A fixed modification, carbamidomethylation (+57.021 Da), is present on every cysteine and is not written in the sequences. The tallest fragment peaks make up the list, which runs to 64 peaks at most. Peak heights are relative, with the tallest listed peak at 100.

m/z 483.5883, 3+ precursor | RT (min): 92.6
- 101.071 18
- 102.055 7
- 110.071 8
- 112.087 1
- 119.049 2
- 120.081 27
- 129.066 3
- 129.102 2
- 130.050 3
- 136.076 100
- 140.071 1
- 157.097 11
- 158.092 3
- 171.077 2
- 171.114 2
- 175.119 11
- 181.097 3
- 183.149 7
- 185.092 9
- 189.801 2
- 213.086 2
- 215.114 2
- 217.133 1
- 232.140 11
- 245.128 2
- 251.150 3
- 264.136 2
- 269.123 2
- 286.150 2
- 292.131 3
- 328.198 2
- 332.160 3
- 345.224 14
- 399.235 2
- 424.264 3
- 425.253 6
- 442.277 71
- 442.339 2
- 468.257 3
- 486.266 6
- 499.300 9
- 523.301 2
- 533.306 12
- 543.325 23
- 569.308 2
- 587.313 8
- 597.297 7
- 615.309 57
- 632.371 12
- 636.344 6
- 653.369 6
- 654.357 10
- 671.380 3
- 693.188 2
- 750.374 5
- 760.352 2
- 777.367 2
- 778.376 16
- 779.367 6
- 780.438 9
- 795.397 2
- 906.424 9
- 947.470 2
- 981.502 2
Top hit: ERLSEYQTPLGR (99%)
Molecular formula: C62H101N19O21
Monoisotopic mass: 1447.7419 Da
Bond coverage: 10 of 11
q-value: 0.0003
Taxon: Helicobacter pylori
Neutral mass: 1447.743 Da
Peaks accounted for: 101.071 [immonium Q], 102.055 [a_1], 112.087 [immonium R-17], 136.076 [immonium Y], 158.092 [y_1-17], 171.114 [internal LG], 175.119 [y_1], 215.114 [y_2-17], 232.140 [y_2], 264.136 [internal YQ-28], 269.123 [b_2-17], 286.150 [b_2], 292.131 [internal YQ], 328.198 [y_3-17], 345.224 [y_3], 399.235 [b_3], 424.264 [y_4-18], 425.253 [y_4-17], 442.277 [y_4], 468.257 [b_4-18], 486.266 [b_4], 543.325 [y_5], 587.313 [a_5], 597.297 [b_5-18], 615.309 [b_5], 653.369 [y_6-18], 654.357 [y_6-17], 671.380 [y_6], 750.374 [a_6], 778.376 [b_6], 906.424 [b_7]

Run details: Conditions of this sample: organism: Helicobacter pylori. Digestion of the proteins employed trypsin.